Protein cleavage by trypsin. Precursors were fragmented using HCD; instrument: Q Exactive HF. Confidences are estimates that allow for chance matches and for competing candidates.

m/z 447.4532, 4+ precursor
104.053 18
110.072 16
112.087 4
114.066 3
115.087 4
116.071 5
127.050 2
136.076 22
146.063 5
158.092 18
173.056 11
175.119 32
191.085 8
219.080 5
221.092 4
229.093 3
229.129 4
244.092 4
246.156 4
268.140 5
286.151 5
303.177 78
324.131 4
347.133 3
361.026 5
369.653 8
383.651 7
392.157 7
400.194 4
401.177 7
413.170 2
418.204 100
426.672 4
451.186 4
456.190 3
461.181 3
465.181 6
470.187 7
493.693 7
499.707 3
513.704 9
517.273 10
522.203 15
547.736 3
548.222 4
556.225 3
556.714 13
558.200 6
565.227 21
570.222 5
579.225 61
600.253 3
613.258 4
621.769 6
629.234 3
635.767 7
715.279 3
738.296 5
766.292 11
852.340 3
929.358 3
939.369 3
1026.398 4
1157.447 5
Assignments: 175.119 = y1 +R | 246.156 = y2 +A | 303.177 = y3 +G | 418.204 = y4 +D | 517.273 = y5 +V | 219.080 = b2 +MS | 558.200 = b5 +SHD | 629.234 = b6 +A | 766.292 = b7 +H | 383.651 = b7^2 | 929.358 = b8 +Y | 465.181 = b8^2 | 493.693 = b9^2 +G | 522.203 = b10^2 +G | 1157.447 = b11 +N | 579.225 = b11^2 | 635.767 = b12^2 +L | 158.092 = y1-NH3 | 229.129 = y2-NH3 | 286.151 = y3-NH3 | 400.194 = y4-H2O | 401.177 = y4-NH3 | 570.222 = b11-H2O^2 | 191.085 = a2 | 738.296 = a7 | 173.056 = internal DG | 221.092 = internal YG | 229.093 = internal GGN | 244.092 = internal DGA | 324.131 = internal HDA | 392.157 = internal YGGN | 104.053 = imm. M | 110.072 = imm. H | 112.087 = imm. R-NH3 | 136.076 = imm. Y
ID: MSSHDAHYGGNLVDGAR (confidence 99%)
Mods: none | Elemental formula: C73H111N25O26S | Explained intensity: 78% | Residues the ladder does not order: M1-S2, S3-D5